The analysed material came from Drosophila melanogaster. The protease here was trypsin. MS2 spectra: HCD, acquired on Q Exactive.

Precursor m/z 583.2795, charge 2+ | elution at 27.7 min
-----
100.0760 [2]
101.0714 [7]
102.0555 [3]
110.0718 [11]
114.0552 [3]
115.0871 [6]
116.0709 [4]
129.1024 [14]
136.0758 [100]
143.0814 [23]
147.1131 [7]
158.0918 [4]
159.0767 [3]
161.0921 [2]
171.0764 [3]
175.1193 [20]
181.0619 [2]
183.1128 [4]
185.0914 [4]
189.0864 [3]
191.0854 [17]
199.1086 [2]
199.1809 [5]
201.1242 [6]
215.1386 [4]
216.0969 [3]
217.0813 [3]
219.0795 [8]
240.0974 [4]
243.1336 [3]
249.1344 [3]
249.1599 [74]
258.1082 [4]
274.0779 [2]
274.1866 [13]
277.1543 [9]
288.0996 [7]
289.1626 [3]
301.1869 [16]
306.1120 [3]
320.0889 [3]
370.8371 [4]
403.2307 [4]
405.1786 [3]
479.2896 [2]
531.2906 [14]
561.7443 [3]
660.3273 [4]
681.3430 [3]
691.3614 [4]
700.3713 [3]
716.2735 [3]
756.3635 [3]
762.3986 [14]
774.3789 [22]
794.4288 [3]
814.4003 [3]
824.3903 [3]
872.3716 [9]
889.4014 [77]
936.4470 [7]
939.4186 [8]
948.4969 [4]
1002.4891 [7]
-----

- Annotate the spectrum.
  - 175.1193: y1
- 274.1866: y2
- 403.2307: y3
- 531.2906: y4
- 660.3273: y5
- 774.3789: y6
- 889.4014: y7
- 1002.4891: y8
- 277.1543: b2
- 158.0918: y1-NH3
- 756.3635: y6-H2O
- 872.3716: y7-NH3
- 249.1599: a2
- 240.0974: int(EQ-H2O)
- 258.1082: int(EQ)
- 101.0714: Imm-Q
- 102.0555: Imm-E
- 136.0758: Imm-Y

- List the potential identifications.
  YIDNEQEVR
Confidence: 0.99

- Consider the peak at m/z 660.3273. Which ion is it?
  At m/z 660.3273: y5, corresponding to the last 5 residues (EQEVR), charge 1+.

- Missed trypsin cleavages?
  Zero missed sites.

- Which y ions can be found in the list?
  y1, y2, y3, y4, y5, y6, y7 and y8.

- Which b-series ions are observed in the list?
  b2.